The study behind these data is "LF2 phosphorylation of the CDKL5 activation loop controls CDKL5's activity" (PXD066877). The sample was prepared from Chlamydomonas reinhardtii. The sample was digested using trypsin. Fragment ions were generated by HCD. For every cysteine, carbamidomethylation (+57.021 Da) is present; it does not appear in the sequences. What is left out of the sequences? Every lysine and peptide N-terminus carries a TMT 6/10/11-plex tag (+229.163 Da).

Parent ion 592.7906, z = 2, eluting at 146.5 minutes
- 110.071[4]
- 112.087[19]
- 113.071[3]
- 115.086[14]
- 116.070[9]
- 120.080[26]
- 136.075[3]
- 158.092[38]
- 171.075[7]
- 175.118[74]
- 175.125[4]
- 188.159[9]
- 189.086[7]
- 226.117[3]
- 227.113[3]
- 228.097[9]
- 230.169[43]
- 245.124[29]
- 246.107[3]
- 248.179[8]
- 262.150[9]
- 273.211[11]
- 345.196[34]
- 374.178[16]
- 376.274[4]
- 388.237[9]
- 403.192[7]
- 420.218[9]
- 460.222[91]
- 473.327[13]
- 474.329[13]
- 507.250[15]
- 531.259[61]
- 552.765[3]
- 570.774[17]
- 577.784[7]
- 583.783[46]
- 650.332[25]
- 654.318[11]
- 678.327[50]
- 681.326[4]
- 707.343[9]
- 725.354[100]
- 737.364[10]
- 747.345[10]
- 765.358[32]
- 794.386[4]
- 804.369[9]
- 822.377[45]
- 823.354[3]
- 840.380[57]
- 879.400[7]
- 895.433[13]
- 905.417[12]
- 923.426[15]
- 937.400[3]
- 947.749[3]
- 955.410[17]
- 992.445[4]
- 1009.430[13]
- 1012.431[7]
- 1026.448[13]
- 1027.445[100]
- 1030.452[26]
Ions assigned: y(1) = 175.118; y(2) = 262.150; y(4) = 420.218; y(5) = 507.250; y(6) = 654.318; y(7) = 725.354; y(8) = 840.380; b(1) = 345.196; b(2) = 460.222; b(3) = 531.259; b(4) = 678.327; b(5) = 765.358; b(6) = 822.377; b(7) = 923.426; y(1)-17 = 158.092; y(2)-17 = 245.124; y(4)-17 = 403.192; y(7)-18 = 707.343; y(8)-17 = 823.354; b(5)-18 = 747.345; b(6)-18 = 804.369; b(7)-18 = 905.417; b(8)-18 = 992.445; a(4) = 650.332; a(5) = 737.364; a(6) = 794.386; a(7) = 895.433; precursor-18(2+) = 583.783; int(TS-18) = 171.075; int(TS) = 189.086; int(SGT-18) = 228.097; int(SGT) = 246.107; imm. R-17 = 112.087; imm. F = 120.080; intact tag = 230.169
Call: DDAFSGTSR
Certainty: very high, 99%
Modifications: only the fixed ones; Elemental formula: C46[13C]4H78N13[15N]O19; Calculated mass: 1183.5672 Da; Precursor error: -0.5 ppm; Intensity explained: 73%; Backbone bonds with an ion: 8 of 8; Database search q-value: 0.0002; Measured neutral mass: 1183.567 Da; Residues the ladder does not order: none